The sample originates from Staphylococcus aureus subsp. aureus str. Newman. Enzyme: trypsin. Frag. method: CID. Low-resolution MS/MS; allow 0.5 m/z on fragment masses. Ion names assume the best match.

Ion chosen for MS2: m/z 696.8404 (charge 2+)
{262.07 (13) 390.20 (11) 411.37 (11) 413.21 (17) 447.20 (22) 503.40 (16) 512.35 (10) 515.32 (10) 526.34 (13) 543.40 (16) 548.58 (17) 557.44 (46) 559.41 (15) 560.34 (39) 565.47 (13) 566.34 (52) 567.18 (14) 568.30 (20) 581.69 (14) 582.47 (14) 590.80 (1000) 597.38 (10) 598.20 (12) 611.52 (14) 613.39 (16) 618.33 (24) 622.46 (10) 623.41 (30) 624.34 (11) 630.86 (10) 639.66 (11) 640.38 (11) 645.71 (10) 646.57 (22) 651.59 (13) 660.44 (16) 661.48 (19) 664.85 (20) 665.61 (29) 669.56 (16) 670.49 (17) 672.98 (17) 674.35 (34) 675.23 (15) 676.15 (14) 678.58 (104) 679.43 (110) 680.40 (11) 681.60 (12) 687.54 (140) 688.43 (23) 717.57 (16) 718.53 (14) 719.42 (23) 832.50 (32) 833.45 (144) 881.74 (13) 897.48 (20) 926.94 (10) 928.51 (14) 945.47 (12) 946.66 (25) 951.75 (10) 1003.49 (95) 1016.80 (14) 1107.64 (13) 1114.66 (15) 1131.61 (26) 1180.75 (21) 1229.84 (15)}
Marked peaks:
| m/z | ion |
|---|---|
| 447.20 | b4+ |
| 557.44 | y11-H2O++ |
| 560.34 | b5+ |
| 566.34 | y11++ |
| 618.33 | y6+ |
| 623.41 | y12++ |
| 674.35 | b6+ |
| 675.23 | b6+ iso1 |
| 687.54 | p-H2O++ |
| 719.42 | y7+ |
| 833.45 | y8+ |
| 946.66 | y9+ |
| 1003.49 | y10+ |
| 1131.61 | y11+ |
Peptide call: FNQGINTDGDALK
Reliability: near certain, 99%
Formula: C59H93N17O22
Error: -1.3 ppm
Explained intensity: 26%
Species: Staphylococcus aureus